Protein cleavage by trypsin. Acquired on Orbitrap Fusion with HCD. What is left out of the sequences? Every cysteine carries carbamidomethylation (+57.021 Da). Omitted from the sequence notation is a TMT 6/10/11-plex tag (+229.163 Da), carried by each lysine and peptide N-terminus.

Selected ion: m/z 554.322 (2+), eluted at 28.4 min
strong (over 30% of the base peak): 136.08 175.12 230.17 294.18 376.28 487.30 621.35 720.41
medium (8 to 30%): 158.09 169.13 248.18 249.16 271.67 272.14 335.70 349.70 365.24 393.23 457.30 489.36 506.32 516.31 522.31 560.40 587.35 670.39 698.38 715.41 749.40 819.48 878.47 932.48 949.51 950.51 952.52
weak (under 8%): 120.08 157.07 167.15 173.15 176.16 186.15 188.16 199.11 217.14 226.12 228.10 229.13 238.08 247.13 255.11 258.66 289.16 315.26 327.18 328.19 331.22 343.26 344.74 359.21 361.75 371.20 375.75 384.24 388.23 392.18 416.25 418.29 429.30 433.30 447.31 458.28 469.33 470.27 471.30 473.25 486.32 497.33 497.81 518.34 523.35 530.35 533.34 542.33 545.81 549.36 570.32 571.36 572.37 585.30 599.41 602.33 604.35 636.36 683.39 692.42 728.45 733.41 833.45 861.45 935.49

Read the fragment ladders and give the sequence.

The precursor appears at m/z 554.322 with charge 2+; its neutral mass is 1106.629 Da.

y series, reading in from the C-terminus, initial value water plus a proton (19.018):
y1 175.12: +156.10 = R
y2 289.16: +114.04 = N
y3 388.23: +99.07 = V
y4 487.30: +99.07 = V
y5 602.33: +115.03 = D
y6 715.41: +113.08 = L/I
Subtracting the last y ion from MH+: 392.23 = Y with the terminal +229.16

b ladder as read from the N-terminus, with a proton (1.007) as the base:
b1 393.23: +392.22 = Y with the terminal +229.16
b2 506.32: +113.09 = L/I
b3 621.35: +115.03 = D
b4 720.41: +99.06 = V
b5 819.48: +99.07 = V
From the final b ion to the whole peptide (MH+ minus water): 270.15 = possibly N + R (order not shown)

The matching peptide is YLDVVNR; 1106.629 Da is its calculated mass. Note that the steps do not separate L from I.

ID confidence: 99%
Matched peaks: imm. Y (136.08), y1-NH3 (158.09), y1 (175.12), cleaved tag (230.17), y2-NH3 (272.14), y2 (289.16), internal LDV (328.19), y6-NH3²⁺ (349.70), a1 (365.24), y3-NH3 (371.20), y3 (388.23), b1 (393.23), y4-NH3 (470.27), y4 (487.30), b2 (506.32), parent-NH3²⁺ (545.81), y5-NH3 (585.30), y5 (602.33), b3 (621.35), a4 (692.42), y6-NH3 (698.38), y6 (715.41), b4 (720.41), b5 (819.48)